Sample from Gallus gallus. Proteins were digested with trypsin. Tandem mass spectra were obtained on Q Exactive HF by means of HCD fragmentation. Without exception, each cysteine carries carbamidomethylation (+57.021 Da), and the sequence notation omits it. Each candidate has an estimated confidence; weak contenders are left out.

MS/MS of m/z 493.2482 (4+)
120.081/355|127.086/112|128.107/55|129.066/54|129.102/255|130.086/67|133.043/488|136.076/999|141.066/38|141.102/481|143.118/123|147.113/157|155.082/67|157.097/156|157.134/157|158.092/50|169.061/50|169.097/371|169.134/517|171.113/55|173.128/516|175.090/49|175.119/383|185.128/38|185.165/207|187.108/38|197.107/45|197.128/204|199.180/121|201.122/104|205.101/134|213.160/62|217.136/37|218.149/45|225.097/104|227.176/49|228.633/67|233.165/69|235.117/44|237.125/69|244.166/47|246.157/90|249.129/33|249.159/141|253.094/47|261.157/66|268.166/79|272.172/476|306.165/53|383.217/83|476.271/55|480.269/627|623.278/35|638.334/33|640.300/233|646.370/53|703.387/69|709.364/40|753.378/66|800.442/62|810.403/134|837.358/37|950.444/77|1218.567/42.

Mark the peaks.
175.119 [y1 +R], 246.157 [y2 +A], 383.217 [y3 +H], 480.269 [y4 +P], 640.300 [y5 +C], 753.378 [y6 +I], 810.403 [y7 +G], 1218.567 [y11], 169.097 [b2 +AP], 268.166 [b3 +V], 158.092 [y1-NH3], 623.278 [y5-NH3], 141.102 [a2], 143.118 [GI-CO internal], 169.134 [PV-CO internal], 171.113 [GI internal], 185.165 [VI-CO internal], 197.128 [PV internal], 213.160 [VI internal], 225.097 [SH internal], 235.117 [PH internal], 120.081 [imm. F], 133.043 [imm. C(cam)], 136.076 [imm. Y]

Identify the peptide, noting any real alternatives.
* APVIFSHSSAYGICPHAR, 99%

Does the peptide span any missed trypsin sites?
No.

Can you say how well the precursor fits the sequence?
Referenced to the computed m/z of 493.2480, the error is +0.4 ppm.

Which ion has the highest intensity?
Peak m/z 136.076 -> imm. Y: the immonium ion of tyrosine.

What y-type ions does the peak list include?
y1, y2, y3, y4, y5, y6, y7 and y11.